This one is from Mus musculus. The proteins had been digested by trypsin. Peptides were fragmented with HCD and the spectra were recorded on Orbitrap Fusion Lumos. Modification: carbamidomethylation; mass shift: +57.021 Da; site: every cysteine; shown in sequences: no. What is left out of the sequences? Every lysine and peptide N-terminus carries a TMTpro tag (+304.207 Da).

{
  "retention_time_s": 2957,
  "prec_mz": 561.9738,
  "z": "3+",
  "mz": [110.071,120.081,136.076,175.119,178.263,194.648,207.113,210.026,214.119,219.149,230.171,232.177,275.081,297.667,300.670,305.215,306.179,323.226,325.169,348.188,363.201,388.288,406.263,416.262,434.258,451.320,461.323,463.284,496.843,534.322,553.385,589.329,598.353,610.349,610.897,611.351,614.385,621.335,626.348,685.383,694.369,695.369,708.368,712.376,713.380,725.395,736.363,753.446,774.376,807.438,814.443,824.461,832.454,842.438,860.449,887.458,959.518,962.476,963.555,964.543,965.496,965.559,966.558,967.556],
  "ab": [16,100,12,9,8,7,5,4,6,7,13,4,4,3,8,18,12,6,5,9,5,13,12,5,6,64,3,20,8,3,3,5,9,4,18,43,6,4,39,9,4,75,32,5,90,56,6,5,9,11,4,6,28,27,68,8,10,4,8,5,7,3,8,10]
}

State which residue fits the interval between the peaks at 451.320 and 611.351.
Subtraction gives 160.031, which matches the residue mass of cysteine (C) with carbamidomethylation (160.031).

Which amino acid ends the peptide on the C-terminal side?
It is lysine (K).

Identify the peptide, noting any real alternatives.
TGYSFVNCK, high, 99%

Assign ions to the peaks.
[(120.081, "imm(F)"), (136.076, "imm(Y)"), (214.119, "internal-VN"), (275.081, "internal-NC"), (297.667, "y2-NH3++"), (305.215, "cleaved tag"), (306.179, "y2++"), (363.201, "y3++"), (406.263, "b1"), (451.320, "y1"), (463.284, "b2"), (598.353, "a3"), (611.351, "y2"), (626.348, "b3"), (685.383, "a4"), (695.369, "b4-H2O"), (708.368, "y3-NH3"), (713.380, "b4"), (725.395, "y3"), (807.438, "y4-NH3"), (824.461, "y4"), (832.454, "a5"), (842.438, "b5-H2O"), (860.449, "b5"), (959.518, "b6")]

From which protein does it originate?
Elongation factor Ts, mitochondrial (Tsfm, Q9CZR8), residues 56 to 64.